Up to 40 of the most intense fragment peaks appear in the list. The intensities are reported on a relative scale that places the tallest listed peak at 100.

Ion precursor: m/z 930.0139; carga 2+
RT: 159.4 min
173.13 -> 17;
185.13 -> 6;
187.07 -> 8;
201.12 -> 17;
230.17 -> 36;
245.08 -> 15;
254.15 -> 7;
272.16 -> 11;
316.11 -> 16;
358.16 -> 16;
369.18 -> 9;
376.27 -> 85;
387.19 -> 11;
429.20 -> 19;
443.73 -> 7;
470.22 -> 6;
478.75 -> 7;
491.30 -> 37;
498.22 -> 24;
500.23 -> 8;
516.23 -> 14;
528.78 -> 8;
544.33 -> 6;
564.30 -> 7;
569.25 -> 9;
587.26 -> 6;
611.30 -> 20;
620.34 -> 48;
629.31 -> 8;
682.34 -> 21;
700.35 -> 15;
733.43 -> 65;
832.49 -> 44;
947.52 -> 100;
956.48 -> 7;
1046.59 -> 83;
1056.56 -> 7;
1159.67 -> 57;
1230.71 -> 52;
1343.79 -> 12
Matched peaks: 173.13 (a2); 185.13 (internal LA); 187.07 (internal AD); 201.12 (b2); 230.17 (intact tag); 245.08 (internal DE); 254.15 (b3-H2O); 272.16 (b3); 316.11 (internal ADE); 358.16 (internal DEL); 369.18 (b4-H2O); 376.27 (y1); 387.19 (b4); 429.20 (internal LADE); 491.30 (y2); 498.22 (b5-H2O); 516.23 (b5); 611.30 (b6-H2O); 620.34 (y3); 629.31 (b6); 682.34 (b7-H2O); 700.35 (b7); 733.43 (y4); 832.49 (y5); 947.52 (y6); 1046.59 (y7); 1159.67 (y8); 1230.71 (y9); 1343.79 (y10)
Top candidate: SLADELALVDVLEDK[TMT6plex]
Est. probability: 99%
Mods: a TMT 6/10/11-plex tag on K15; Formula: C79[13C]4H140N17[15N]O29; Monoisotopic mass: 1858.0138 Da; Precursor mass error: -0.3 ppm; Share of listed intensity explained: 92%; Cleavages seen: 13 of 14; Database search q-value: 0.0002; Protein: L-lactate dehydrogenase (LDHB, A0ABI7YQD8); Location: 61-75

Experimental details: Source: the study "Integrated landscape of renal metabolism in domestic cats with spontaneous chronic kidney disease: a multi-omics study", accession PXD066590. Source organism: Felis catus. The sample: material: kidney cortex. Protease: trypsin. MS instrument: Orbitrap Fusion Lumos.